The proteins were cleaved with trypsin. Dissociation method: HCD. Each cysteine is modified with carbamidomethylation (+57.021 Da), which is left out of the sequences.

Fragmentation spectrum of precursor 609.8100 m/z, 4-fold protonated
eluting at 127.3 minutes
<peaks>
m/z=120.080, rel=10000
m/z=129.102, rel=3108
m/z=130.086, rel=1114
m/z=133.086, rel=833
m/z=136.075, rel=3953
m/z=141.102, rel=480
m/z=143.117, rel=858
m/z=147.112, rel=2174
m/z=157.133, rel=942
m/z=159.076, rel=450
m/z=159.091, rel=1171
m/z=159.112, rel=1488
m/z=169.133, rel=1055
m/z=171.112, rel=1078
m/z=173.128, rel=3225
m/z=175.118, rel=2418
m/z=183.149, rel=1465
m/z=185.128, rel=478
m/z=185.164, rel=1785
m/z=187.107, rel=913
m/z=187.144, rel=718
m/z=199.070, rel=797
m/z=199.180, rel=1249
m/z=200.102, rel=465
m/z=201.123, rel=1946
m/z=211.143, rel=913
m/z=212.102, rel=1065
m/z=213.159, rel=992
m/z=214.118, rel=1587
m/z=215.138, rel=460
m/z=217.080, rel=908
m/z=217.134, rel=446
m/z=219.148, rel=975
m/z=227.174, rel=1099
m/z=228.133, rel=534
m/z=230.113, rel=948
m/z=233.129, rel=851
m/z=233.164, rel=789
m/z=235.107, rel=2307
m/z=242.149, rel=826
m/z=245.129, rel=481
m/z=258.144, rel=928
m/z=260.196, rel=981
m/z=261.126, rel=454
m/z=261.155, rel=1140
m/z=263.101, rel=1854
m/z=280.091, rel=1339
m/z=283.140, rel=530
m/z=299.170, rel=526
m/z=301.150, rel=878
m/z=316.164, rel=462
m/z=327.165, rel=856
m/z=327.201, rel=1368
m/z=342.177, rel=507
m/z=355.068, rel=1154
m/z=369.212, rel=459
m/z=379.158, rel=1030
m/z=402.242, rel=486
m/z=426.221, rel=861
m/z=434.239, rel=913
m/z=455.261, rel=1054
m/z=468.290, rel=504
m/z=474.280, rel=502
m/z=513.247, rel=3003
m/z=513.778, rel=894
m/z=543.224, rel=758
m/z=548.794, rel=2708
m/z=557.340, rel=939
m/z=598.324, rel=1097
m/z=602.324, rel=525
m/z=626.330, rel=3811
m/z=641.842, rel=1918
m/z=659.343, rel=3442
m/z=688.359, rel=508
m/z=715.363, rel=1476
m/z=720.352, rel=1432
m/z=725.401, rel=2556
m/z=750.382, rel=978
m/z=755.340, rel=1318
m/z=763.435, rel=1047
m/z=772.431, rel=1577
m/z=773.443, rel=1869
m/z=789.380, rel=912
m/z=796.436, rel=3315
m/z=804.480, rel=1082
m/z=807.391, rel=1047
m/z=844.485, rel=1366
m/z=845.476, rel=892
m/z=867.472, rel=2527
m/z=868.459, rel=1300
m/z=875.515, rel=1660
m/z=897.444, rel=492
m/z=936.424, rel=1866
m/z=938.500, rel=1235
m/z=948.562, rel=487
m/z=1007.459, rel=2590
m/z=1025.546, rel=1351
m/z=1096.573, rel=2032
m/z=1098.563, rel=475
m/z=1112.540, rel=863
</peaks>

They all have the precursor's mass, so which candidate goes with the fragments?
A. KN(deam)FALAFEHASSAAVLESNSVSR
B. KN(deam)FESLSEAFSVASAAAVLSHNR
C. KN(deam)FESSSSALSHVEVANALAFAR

The answer is B. b and y ions matched to peaks: 1 for A, 18 for B and 1 for C.

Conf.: high, 90%
Ions assigned:
y1	175.118
y3	426.221
y4	513.247
y5	626.330
y6	725.401
y7	796.436
y8	867.472
y8++	434.239
y9	938.500
y10	1025.546
y11	1096.573
y11++	548.794
y12++	598.324
y13++	641.842
y14++	715.363
b6	720.352
b7	807.391
b8	936.424
b9	1007.459
b7-H2O	789.380
b18-NH3++	897.444
int ASA-H2O	212.102
int AAA	214.118
int ASA	230.113
int AAV	242.149
int SVA	258.144
int ASAA	301.150
F immonium	120.080